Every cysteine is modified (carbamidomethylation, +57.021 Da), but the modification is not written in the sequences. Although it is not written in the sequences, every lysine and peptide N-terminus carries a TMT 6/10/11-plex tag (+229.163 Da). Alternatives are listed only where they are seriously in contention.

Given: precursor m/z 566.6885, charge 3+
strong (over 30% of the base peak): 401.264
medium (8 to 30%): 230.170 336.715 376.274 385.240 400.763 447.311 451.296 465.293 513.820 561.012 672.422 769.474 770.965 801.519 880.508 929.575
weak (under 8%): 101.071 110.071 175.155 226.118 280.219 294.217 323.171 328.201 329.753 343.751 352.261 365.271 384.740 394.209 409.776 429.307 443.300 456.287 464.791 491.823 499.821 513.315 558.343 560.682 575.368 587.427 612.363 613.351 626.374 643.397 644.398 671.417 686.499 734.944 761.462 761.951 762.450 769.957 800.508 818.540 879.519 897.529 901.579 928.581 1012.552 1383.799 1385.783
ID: KVDQPPQAK (0.99)
Mods: only the fixed ones
Chemical formula: C68[13C]12H135N16[15N]3O20
Share of listed intensity explained: 76%
Backbone bonds with an ion: 8 of 8
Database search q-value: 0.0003
Protein's organism: Gallus gallus
Residues the ladder does not order: none
Interpreted peaks:
b3(2+) 401.264
y4 672.422
b4(2+) 465.293
y5 769.474
y5(2+) 385.240
b3 801.519
intact tag 230.170
y2 447.311
b5(2+) 513.820
parent-17(3+) 561.012
y4(2+) 336.715
y6-17 880.508
b4 929.575
y1 376.274
y3 575.368
y6 897.529
b1(2+) 294.217
b1 587.427
parent-18(3+) 560.682
b7(2+) 626.374
y3-17 558.343
a4 901.579
b2(2+) 343.751
internal QP 226.118
y4-17(2+) 328.201
internal QPP 323.171
y7 1012.552
immonium Q 101.071
b2 686.499
internal PPQA 394.209
b4-18(2+) 456.287

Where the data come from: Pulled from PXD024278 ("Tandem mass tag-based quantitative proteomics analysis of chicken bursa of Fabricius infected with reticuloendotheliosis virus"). Taxonomy: Gallus gallus. Recorded for this sample: strain: specific-pathogen-free chicken; material: bursa of Fabricius; fraction: 5. Proteolysis was carried out with trypsin. Acquired on Q Exactive Plus with HCD.